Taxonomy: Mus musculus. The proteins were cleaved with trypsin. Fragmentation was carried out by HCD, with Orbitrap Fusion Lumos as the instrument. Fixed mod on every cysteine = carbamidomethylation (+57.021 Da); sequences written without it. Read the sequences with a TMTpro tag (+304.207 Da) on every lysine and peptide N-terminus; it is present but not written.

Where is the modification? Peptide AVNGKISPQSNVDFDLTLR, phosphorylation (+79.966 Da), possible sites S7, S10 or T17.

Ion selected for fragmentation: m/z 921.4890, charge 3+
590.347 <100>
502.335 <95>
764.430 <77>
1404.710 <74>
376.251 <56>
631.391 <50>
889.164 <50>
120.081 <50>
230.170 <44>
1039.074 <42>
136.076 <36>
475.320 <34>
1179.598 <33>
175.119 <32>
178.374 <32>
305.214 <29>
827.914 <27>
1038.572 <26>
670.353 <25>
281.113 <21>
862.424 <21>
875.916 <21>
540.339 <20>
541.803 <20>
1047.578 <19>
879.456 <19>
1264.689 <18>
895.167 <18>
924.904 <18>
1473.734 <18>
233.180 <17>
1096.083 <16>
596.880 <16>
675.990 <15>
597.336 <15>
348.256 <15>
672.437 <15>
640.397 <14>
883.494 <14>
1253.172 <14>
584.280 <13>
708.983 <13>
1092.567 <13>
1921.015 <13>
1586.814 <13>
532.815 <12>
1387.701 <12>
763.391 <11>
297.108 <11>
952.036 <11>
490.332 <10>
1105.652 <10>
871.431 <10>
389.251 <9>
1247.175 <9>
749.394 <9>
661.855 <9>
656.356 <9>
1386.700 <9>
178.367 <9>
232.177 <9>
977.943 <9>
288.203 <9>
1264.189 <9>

y10 at 1179.598 and y12 at 1404.710 can be matched with the modification on S7, but not with it on S10. A modification at S7 accounts for y4 at 502.335, y6 at 764.430 and y12 at 1404.710, whereas one at T17 does not. The site of modification is S7; the peptide is AVNGKIS(+79.97)PQSNVDFDLTLR.

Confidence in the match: 90%
Annotation: 175.119 (y1); 288.203 (y2); 389.251 (y3); 502.335 (y4); 764.430 (y6); 879.456 (y7); 1092.567 (y9); 1179.598 (y10); 1404.710 (y12); 763.391 (y17+++); 376.251 (b1); 475.320 (b2); 862.424 (y7-NH3); 1386.700 (y12-H2O); 1473.734 (y13-H3PO4); 1586.814 (y14-H3PO4); 1038.572 (y16-H3PO4++); 348.256 (a1); 490.332 (GK internal); 120.081 (F immonium); 305.214 (intact tag); 1039.074 (y16-H3PO4++ isotope); 1387.701 (y12-H2O isotope)